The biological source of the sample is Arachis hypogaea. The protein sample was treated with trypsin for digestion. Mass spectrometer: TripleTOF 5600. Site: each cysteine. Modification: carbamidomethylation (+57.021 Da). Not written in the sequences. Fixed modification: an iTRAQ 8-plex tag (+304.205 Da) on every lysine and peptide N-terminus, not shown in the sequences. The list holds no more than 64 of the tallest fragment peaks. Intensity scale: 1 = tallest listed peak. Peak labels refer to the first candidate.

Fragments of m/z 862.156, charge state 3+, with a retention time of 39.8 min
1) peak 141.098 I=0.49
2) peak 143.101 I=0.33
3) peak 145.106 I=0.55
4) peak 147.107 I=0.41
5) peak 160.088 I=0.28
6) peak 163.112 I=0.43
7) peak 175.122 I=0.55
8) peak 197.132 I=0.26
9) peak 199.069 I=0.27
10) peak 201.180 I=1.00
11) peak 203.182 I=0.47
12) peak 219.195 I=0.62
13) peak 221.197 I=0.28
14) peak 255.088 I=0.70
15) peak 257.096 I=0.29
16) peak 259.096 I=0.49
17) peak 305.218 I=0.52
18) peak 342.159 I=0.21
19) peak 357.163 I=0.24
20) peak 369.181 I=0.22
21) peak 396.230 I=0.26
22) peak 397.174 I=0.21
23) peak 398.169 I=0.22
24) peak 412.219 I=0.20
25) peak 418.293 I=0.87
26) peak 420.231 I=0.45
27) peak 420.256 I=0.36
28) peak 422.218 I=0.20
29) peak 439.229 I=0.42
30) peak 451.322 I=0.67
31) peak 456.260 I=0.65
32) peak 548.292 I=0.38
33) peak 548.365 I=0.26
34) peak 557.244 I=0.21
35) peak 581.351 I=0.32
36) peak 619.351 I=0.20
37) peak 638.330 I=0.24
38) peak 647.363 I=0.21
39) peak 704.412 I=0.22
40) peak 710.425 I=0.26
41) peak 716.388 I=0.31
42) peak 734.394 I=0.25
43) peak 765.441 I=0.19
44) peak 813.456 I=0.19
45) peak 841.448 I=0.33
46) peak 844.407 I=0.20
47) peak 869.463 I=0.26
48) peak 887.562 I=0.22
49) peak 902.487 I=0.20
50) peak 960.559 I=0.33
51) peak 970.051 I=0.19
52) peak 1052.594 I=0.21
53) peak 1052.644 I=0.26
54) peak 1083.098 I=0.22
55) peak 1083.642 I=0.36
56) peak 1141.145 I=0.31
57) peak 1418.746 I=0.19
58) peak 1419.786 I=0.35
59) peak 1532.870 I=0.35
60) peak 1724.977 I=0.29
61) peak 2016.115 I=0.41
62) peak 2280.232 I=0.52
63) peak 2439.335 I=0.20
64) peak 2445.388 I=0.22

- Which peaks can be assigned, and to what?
  456.26 y(4), 175.12 y(1), 420.23 b(1), 439.23 y(4)-NH3, 2016.12 b(16), 548.29 b(2), 960.56 b(6), 716.39 b(4)-H2O, 734.39 b(4), 1083.10 y(20)++, 1052.59 y(10), 647.36 b(3), 902.49 b(14)++

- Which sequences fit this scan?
  DQVSIIPFRGDAAEVLLPPSR
Confidence: high

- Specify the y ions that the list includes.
  y1, y4, y10 and y20.

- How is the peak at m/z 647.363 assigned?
  For m/z 647.363, the assignment is b(3): the first 3 residues (DQV), charge 1+.

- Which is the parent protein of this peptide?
  Mg-protoporphyrin IX chelatase (Ahy_B05g078844, A0A444Z872), residues 590 to 610 (other genes whose proteins hold it: 1).

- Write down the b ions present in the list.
  b1, b2, b3, b4, b6, b14 and b16.